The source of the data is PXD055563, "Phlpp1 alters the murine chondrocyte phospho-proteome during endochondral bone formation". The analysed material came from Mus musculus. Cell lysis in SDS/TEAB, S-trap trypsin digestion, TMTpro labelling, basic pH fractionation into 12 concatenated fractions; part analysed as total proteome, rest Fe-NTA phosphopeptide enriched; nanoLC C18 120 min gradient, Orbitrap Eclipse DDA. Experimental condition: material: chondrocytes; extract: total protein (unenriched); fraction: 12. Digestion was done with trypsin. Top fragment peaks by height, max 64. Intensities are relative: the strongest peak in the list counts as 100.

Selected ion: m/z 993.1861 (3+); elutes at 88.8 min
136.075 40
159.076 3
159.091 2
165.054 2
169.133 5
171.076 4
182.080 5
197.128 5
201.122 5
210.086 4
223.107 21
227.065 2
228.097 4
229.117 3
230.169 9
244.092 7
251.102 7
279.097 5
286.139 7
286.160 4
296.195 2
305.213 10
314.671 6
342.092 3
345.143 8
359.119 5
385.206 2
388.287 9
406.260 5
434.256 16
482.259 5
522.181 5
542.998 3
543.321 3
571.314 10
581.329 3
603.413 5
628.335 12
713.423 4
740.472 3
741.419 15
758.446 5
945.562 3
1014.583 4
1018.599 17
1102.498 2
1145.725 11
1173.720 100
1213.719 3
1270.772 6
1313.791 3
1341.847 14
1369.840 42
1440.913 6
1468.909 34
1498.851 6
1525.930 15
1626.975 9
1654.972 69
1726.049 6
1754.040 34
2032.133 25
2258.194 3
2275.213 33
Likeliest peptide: (tmtpro)-EHGLK(tmtpro)PVVGEVYDQDIGTSYY (confident, 99%)
Mods: a TMTpro tag on the N-terminus and a TMTpro tag on K5; Chemical formula: C123[13C]14H207N27[15N]4O42; Theoretical neutral mass: 2976.5366 Da; Precursor error: -0.0 ppm; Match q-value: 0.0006; Cleavage: one end was not made by the enzyme
Fragment annotation: 182.08: y1, 345.14: y2, 434.26: b1, 571.31: b2, 286.16: b2++, 628.34: b3, 314.67: b3++, 741.42: b4, 1173.72: b5, 1270.77: b6, 1369.84: b7, 1468.91: b8, 1525.93: b9, 1654.97: b10, 1754.04: b11, 2032.13: b13, 2275.21: b15, 2258.19: b15-NH3, 406.26: a1, 543.32: a2, 713.42: a4, 1145.73: a5, 1341.85: a7, 1440.91: a8, 1626.98: a10, 1726.05: a11, 159.08: int(GT), 169.13: int(PV-CO), 197.13: int(PV), 201.12: int(EV-CO), 223.11: int(SY-CO), 229.12: int(EV), 244.09: int(DQ), 251.10: int(SY), 279.10: int(YD), 286.14: int(VGE), 296.20: int(PVV), 359.12: int(DQD), 385.21: int(VVGE), 482.26: int(PVVGE), 522.18: int(YDQD), 581.33: int(PVVGEV), 603.41: int(GLK(tmtpro)), 740.47: int(HGLK(tmtpro)), 136.08: Y immonium, 305.21: intact tag